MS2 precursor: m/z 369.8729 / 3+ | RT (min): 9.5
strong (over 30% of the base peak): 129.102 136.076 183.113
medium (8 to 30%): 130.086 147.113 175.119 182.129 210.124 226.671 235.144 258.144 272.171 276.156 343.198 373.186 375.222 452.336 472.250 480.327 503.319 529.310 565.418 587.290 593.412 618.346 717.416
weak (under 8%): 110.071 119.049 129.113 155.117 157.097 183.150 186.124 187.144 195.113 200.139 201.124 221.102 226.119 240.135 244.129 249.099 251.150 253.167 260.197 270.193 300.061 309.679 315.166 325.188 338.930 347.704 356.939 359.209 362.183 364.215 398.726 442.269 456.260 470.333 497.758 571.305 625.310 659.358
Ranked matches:
* QVYVDKVEK (firm)
Modifications: none | Monoisotopic mass: 1106.5972 Da | Precursor error: -0.3 ppm | Intensity explained: 49% | Bond coverage: 6 of 8 | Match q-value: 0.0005 | Protein: Angiomotin (AMOT, Q4VCS5) | Location: 597-605 | Organism: Homo sapiens
Fragment ions: 129.10 is y1-H2O | 130.09 is y1-NH3 | 136.08 is imm(Y) | 147.11 is y1 | 200.14 is a2 | 210.12 is b2-H2O | 258.14 is y2-H2O | 276.16 is y2 | 309.68 is y5²⁺ | 343.20 is internal-VDK | 359.21 is y6²⁺ | 373.19 is b3-H2O | 375.22 is y3 | 442.27 is internal-VDKV | 472.25 is b4-H2O | 503.32 is y4 | 587.29 is b5-H2O | 618.35 is y5 | 717.42 is y6

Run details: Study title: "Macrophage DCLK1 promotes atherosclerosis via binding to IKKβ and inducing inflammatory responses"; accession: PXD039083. The sample derives from Homo sapiens. Sample details: strain: HEK293T; material: cell lysate immunoprecipitate; genotype: Flag-DCLK1 overexpression; extract: co-immunoprecipitation. The digestion used trypsin. Acquisition details: instrument Q Exactive Plus, fragmentation HCD.